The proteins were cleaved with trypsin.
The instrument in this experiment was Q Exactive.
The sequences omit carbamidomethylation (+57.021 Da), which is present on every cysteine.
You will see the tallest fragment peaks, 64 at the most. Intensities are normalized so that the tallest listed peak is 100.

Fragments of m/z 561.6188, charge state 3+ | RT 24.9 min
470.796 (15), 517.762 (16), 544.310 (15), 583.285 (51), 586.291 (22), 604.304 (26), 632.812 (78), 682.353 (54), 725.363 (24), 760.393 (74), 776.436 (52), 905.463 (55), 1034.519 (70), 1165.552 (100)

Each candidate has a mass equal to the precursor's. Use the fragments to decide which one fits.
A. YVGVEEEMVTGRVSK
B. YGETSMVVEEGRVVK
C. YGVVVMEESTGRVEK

YGVVVMEESTGRVEK, candidate C. The counts of b and y ions that match are 4 for A, 1 for B and 9 for C.

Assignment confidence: very strong
Ion assignments: 776.44 y7 | 905.46 y8 | 1034.52 y9 | 517.76 y9²⁺ | 1165.55 y10 | 583.29 y10²⁺ | 632.81 y11²⁺ | 682.35 y12²⁺ | 760.39 y14²⁺